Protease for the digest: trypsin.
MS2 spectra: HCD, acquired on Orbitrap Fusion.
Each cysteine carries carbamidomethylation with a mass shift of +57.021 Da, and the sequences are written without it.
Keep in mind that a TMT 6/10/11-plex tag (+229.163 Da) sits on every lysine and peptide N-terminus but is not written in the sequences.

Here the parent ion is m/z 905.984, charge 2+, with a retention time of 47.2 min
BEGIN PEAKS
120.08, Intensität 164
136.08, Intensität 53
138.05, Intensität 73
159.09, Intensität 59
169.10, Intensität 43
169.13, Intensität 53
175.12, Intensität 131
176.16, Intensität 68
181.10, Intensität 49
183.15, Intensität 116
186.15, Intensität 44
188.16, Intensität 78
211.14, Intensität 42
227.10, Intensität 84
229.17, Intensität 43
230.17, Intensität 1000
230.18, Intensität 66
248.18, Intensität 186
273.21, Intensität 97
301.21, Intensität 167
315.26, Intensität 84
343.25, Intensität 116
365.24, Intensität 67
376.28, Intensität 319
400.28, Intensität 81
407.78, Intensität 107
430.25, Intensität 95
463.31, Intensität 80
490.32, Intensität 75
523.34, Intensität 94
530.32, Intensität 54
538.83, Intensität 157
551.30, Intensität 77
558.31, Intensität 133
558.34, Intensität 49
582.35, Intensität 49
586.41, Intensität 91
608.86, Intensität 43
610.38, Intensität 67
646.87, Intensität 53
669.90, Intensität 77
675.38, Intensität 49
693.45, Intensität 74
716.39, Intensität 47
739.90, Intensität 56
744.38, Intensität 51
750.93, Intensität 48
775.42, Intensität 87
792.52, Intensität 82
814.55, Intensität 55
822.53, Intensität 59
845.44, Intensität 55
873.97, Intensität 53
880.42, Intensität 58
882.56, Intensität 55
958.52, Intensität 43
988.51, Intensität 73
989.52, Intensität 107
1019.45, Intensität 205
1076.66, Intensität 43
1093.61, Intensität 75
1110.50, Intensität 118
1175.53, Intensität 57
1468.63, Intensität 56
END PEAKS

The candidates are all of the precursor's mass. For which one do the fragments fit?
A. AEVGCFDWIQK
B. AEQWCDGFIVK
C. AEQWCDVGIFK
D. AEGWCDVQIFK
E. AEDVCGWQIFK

C, namely AEQWCDVGIFK. Matched b and y ions stand at 3 for A, 7 for B, 10 for C, 5 for D and 5 for E.

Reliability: confident
Labelled peaks:
| m/z | ion |
|---|---|
| 120.08 | imm(F) |
| 159.09 | imm(W) |
| 230.17 | intact tag |
| 273.21 | a1 |
| 301.21 | b1 |
| 376.28 | y1 |
| 430.25 | b2 |
| 523.34 | y2 |
| 530.32 | a3 |
| 558.31 | b3 |
| 693.45 | y4 |
| 716.39 | a4 |
| 744.38 | b4 |
| 792.52 | y5 |
| 1019.45 | b6 |
| 1175.53 | b8 |